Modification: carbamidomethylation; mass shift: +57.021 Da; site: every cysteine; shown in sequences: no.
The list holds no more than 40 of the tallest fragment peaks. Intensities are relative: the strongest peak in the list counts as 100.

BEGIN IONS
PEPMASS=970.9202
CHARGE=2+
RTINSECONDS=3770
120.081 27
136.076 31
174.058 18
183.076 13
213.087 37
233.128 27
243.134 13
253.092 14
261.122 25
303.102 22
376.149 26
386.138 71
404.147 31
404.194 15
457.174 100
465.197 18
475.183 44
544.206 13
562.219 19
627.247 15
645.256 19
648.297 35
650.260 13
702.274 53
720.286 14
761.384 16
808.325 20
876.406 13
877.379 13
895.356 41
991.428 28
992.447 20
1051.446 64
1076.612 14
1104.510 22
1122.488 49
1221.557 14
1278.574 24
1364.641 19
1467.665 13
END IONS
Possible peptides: {"(ac)-METASTGVAGVSSAMDHTF": "99%"}
Theoretical neutral mass: 1939.8292 Da
Share of listed intensity explained: 66%
Precursor neutral mass: 1939.826 Da
Residues the ladder does not order: G10-V11, S13-A14, M15-D16, H17-F19
Annotated peaks:
* 404.19 = y3
* 650.26 = y5
* 808.33 = y7
* 895.36 = y8
* 1051.45 = y10
* 1122.49 = y11
* 1221.56 = y12
* 1278.57 = y13
* 174.06 = b1
* 303.10 = b2
* 404.15 = b3
* 475.18 = b4
* 562.22 = b5
* 720.29 = b7
* 386.14 = b3-H2O
* 457.17 = b4-H2O
* 544.21 = b5-H2O
* 645.26 = b6-H2O
* 702.27 = b7-H2O
* 376.15 = a3
* 253.09 = int DH
* 120.08 = immonium F

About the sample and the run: The sample was sourced from Homo sapiens. Fragment ions were generated by HCD.